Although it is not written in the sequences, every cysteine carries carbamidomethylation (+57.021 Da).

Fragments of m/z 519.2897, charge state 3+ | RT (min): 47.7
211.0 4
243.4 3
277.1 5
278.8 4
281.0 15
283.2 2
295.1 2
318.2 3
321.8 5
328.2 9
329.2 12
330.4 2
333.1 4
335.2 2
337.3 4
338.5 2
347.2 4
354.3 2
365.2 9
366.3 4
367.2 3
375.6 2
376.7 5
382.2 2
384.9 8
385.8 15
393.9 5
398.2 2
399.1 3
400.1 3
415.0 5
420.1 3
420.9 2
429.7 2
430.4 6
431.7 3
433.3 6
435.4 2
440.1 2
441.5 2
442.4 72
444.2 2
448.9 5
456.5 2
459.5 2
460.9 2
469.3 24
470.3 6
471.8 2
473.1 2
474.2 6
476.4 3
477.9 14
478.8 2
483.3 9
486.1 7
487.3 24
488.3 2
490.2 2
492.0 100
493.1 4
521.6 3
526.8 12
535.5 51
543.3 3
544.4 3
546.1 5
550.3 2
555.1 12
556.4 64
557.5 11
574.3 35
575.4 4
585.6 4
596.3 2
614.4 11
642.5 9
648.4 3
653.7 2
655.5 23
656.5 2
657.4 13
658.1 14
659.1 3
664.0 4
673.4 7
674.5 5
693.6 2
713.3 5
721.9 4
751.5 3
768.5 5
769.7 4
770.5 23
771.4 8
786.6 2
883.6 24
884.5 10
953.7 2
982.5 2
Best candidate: RLESGVQIVSGTPGR (0.99)
Mods: none
Mass error: -0.3 ppm
Intensity explained: 65%
Bond coverage: 8 of 14
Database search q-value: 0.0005
Observed mass: 1554.847 Da
Stretches of unproven order: R1-G5, P13-R15
Peak annotations:
492.0  b9++
442.4  b8++
556.4  y6-H2O
535.5  b10++
574.3  y6
883.6  b8
487.3  y5
469.3  b4-NH3 or y5-H2O
655.5  y7-H2O
770.5  b7
385.8  b7++
329.2  y3
555.1  b11-H2O++
557.5  y6-H2O 13C
614.4  b12++ or a6
884.5  b8 13C
328.2  y7-H2O++
642.5  b6
771.4  b7 13C
673.4  y7
430.4  y4
337.3  y7++
575.4  y6 13C
543.3  b5
656.5  y7-H2O 13C
488.3  y5 13C
982.5  b9

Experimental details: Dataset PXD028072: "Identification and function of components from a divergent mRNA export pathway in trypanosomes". Sample source (organism): Trypanosoma cruzi Dm28c. The sample: strain: Dm28c; treatment: pull-down bait TceIF4AIII. The protein sample was treated with trypsin for digestion. Measurements were performed with LTQ Orbitrap XL ETD as the instrument. Low-resolution MS/MS; allow 0.5 m/z on fragment masses.